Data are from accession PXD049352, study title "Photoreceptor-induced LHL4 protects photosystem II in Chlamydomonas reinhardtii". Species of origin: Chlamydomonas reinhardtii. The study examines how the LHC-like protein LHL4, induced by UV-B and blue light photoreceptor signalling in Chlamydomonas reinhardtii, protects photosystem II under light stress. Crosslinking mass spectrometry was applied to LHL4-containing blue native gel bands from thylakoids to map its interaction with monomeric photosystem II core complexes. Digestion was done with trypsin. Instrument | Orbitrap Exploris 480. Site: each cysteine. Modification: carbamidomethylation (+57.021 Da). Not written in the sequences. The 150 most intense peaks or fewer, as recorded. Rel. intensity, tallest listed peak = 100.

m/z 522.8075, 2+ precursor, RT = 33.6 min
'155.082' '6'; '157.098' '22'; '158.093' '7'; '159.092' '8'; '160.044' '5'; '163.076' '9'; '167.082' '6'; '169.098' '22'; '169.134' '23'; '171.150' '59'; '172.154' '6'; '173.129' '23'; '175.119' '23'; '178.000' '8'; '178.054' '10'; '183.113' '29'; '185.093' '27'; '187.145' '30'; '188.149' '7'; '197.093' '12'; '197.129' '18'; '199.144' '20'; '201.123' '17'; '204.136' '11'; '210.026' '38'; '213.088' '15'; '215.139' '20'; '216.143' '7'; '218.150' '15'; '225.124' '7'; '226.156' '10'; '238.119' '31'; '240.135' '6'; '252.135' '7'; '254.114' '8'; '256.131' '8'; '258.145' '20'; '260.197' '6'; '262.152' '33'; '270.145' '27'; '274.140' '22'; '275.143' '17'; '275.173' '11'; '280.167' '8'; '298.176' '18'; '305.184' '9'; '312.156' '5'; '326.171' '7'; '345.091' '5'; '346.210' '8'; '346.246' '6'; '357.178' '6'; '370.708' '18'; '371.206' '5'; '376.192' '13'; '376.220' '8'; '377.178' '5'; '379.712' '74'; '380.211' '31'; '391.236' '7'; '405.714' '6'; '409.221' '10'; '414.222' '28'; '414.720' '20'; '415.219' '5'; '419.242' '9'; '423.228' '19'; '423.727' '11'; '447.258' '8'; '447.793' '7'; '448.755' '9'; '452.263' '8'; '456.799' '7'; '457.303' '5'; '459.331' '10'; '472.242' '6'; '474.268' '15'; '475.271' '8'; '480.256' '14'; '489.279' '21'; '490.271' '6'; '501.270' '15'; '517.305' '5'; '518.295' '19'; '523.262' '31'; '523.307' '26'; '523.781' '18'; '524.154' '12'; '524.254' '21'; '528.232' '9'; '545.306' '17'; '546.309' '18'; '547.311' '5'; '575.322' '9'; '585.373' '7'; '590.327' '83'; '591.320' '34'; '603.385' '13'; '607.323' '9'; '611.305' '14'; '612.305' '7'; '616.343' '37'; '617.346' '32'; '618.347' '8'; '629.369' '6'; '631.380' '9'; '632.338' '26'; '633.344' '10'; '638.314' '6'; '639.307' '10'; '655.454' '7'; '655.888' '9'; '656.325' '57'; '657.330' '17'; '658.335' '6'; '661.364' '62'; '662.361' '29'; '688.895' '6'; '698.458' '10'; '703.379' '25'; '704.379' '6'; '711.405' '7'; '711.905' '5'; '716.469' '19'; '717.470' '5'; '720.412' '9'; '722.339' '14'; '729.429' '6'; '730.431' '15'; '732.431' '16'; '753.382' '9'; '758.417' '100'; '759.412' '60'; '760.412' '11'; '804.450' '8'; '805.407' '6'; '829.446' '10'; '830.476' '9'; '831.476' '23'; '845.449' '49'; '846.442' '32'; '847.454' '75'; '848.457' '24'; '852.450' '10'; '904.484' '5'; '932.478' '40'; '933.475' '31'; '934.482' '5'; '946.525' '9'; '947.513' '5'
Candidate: LTTLAAGAAAGK
P(correct): 90%
Not ruled out: -
Molecular formula: C45H81N13O15
Calculated mass: 1043.5975 Da
Error: +2.8 ppm
Backbone bonds with an ion: 8 of 11
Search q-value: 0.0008
Order taken from the database: L1-T2, G7-A8, G11-K12
Peak labels:
204.136  y2
275.173  y3
346.210  y4
474.268  y6
545.306  y7
616.343  y8
729.429  y9
830.476  y10
215.139  b2
258.145  y3-NH3
197.129  b2-H2O
298.176  b3-H2O
187.145  a2
188.149  a2 M+1
216.143  b2 M+1
475.271  y6 M+1
Probable co-eluting peptide: LSSPATLNSR [z=2] - y1 175.119, b2 201.123, y2 262.152, y3 376.192, y4 489.279, y5 590.327, y6 661.364, y7 758.417, y8 845.449, y9 932.478